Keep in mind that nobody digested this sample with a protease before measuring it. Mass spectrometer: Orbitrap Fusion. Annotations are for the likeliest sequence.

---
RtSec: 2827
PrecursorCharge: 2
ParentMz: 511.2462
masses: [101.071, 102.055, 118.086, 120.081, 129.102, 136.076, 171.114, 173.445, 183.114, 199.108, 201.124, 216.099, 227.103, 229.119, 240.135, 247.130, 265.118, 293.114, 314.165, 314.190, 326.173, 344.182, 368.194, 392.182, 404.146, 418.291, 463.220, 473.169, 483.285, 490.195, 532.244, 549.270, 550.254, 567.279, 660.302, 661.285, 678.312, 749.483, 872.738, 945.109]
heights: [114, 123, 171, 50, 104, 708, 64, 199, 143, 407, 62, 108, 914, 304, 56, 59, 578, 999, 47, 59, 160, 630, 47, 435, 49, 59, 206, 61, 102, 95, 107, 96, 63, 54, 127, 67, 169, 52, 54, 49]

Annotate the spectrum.
m/z 118.086: y1+
m/z 247.130: y2+
m/z 344.182: y3+
m/z 293.114: b2+
m/z 392.182: b3+
m/z 463.220: b4+
m/z 550.254: b5+
m/z 678.312: b6+
m/z 229.119: y2-H2O+
m/z 326.173: y3-H2O+
m/z 532.244: b5-H2O+
m/z 660.302: b6-H2O+
m/z 661.285: b6-NH3+
m/z 265.118: a2+
m/z 171.114: int. VA
m/z 199.108: int. PE-CO
m/z 216.099: int. SQ
m/z 227.103: int. PE
m/z 101.071: Imm-Q
m/z 102.055: Imm-E
m/z 136.076: Imm-Y

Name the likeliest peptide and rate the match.
YEVASQPEV [99%]

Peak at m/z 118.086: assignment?
m/z 118.086 is assigned as y1+, that is, the last residue (V), charge 1+.

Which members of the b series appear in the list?
b2, b3, b4, b5 and b6.